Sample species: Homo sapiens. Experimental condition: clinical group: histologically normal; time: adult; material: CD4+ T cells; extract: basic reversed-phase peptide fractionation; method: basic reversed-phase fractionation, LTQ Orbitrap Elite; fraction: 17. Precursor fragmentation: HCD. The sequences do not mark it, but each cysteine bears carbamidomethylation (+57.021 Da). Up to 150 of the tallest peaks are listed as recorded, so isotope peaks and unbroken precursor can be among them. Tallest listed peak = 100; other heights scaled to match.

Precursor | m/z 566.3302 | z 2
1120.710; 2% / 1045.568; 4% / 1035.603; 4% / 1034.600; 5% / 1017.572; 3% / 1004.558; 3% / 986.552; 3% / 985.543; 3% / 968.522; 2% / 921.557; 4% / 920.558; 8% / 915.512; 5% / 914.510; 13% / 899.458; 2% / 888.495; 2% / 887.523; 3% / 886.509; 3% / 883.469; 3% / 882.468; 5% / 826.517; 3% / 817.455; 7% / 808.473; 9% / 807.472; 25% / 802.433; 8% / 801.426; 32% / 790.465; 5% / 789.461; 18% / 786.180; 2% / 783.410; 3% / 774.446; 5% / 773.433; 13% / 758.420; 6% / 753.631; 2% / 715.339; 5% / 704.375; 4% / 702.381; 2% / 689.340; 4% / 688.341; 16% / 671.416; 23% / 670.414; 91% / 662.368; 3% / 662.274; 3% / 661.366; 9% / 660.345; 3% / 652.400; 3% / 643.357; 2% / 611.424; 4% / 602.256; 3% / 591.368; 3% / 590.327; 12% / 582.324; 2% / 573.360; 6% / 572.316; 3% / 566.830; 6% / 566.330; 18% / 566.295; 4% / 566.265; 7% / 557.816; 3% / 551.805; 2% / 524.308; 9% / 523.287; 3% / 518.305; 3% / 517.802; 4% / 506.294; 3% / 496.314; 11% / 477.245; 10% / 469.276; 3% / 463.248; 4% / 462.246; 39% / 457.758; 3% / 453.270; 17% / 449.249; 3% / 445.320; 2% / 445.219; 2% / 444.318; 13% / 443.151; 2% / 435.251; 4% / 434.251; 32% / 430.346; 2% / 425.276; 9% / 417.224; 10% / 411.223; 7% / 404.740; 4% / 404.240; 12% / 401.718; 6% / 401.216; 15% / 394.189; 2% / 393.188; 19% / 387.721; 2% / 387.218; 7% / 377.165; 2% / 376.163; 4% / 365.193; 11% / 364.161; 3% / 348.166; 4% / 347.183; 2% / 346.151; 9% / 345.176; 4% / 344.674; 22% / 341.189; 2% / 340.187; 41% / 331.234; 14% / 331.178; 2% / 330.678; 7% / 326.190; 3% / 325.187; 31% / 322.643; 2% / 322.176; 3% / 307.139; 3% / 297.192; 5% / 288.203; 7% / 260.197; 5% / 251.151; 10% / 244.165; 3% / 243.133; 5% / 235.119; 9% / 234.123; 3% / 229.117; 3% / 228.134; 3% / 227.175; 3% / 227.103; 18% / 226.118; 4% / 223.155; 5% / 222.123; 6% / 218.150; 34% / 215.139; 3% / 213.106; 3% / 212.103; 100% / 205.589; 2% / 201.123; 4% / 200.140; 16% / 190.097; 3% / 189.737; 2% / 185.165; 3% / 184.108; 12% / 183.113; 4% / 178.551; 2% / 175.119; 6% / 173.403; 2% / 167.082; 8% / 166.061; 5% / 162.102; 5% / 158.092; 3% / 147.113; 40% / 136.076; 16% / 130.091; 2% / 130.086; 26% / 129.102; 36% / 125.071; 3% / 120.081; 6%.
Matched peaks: 147.113 = y1 +K; 218.150 = y2 +A; 331.234 = y3 +L; 444.318 = y4 +L; 573.360 = y5 +E; 670.414 = y6 +P; 807.472 = y7 +H; 404.240 = y7 2+; 920.558 = y8 +I; 1034.600 = y9 +N; 517.802 = y9 2+; 212.103 = b2 +PN; 325.187 = b3 +I; 462.246 = b4 +H; 688.341 = b6 +PE; 344.674 = b6 2+; 801.426 = b7 +L; 401.216 = b7 2+; 914.510 = b8 +L; 457.758 = b8 2+; 985.543 = b9 +A; 129.102 = y1-H2O; 130.086 = y1-NH3; 200.140 = y2-H2O; 201.123 = y2-NH3; 652.400 = y6-H2O; 789.461 = y7-H2O; 1017.572 = y9-NH3; 445.219 = b4-NH3; 783.410 = b7-H2O; 449.249 = b8-NH3 2+; 968.522 = b9-NH3; 184.108 = a2; 297.192 = a3; 434.251 = a4; 660.345 = a6; 773.433 = a7; 886.509 = a8; 557.816 = precursor-NH3 2+; 566.330 = precursor 2+; 215.139 = int(EL-CO); 223.155 = int(IH-CO); 227.103 = int(PE); 227.175 = int(LL); 228.134 = int(NI); 235.119 = int(HP); 243.133 = int(EL); 251.151 = int(IH); 322.176 = int(PEL-H2O); 340.187 = int(PEL); 346.151 = int(HPE-H2O); 364.161 = int(HPE); 365.193 = int(NIH); 453.270 = int(PELL); 477.245 = int(IHPE); 524.308 = int(PELLA); 213.106 = b2 isotope; 326.190 = b3 isotope; 341.189 = int(PEL) isotope; 345.176 = b6 2+ isotope; 401.718 = b7 2+ isotope; 404.740 = y7 2+ isotope; 435.251 = a4 isotope; 445.320 = y4 isotope; 463.248 = b4 isotope; 518.305 = y9 2+ isotope; 566.830 = precursor 2+ isotope; 671.416 = y6 isotope; 689.340 = b6 isotope; 790.465 = y7-H2O isotope; 802.433 = b7 isotope; 808.473 = y7 isotope; 915.512 = b8 isotope; 921.557 = y8 isotope; 986.552 = b9 isotope; 1035.603 = y9 isotope
First choice: PNIHPELLAK
Match confidence: very high
Mass error: +0.9 ppm | Species: Homo sapiens | Measured neutral mass: 1130.646 Da | Order taken from the database: none